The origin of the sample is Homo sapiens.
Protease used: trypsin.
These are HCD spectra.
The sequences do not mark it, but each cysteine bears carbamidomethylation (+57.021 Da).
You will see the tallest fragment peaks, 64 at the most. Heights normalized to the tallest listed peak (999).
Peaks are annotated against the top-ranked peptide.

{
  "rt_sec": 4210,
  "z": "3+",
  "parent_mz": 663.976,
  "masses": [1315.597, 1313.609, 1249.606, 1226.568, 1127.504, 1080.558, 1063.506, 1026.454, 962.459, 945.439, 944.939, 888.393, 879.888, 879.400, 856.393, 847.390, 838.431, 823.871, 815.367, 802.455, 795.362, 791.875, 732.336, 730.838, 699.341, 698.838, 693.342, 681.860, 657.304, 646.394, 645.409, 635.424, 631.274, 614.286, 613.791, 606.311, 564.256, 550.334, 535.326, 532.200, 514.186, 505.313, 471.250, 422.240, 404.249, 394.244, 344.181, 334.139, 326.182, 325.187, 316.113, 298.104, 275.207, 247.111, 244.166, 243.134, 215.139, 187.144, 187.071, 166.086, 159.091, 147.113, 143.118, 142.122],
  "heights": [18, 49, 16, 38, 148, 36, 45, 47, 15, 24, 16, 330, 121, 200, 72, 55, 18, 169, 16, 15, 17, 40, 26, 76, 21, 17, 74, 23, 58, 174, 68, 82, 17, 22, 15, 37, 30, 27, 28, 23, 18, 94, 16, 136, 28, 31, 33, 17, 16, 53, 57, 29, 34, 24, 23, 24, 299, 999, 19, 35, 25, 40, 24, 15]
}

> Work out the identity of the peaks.
147.11 [y(1)]; 159.09 [imm. W]; 187.07 [int EG]; 187.14 [a(2)]; 215.14 [b(2)]; 243.13 [int LE]; 275.21 [y(2)]; 298.10 [int EGE-18]; 316.11 [int EGE]; 334.14 [int GEF]; 344.18 [b(3)]; 404.25 [y(3)]; 564.26 [y(9)^2]; 606.31 [y(5)]; 613.79 [y(10)^2]; 657.30 [y(11)^2]; 693.34 [y(6)]; 698.84 [y(12)-64^2]; 699.34 [y(12)-64^2+i]; 730.84 [y(12)^2]; 791.88 [y(14)-64^2]; 795.36 [y(13)^2]; 815.37 [y(14)-17^2]; 823.87 [y(14)^2]; 856.39 [y(15)-64^2]; 879.89 [y(15)-17^2]; 888.39 [y(15)^2]; 944.94 [y(16)^2]; 945.44 [y(16)^2+i]; 962.46 [y(8)-64]; 1026.45 [y(8)]; 1063.51 [y(9)-64]; 1127.50 [y(9)]; 1226.57 [y(10)]; 1249.61 [y(11)-64]; 1313.61 [y(11)]

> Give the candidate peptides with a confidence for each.
TLEGEFSVTM(+15.99)WSSDEKK
Probability: 0.99

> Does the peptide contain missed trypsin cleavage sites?
The peptide has 1, after K16.

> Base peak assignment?
m/z 187.144 corresponds to a(2), i.e. the first 2 residues (TL), charge 1+, minus CO.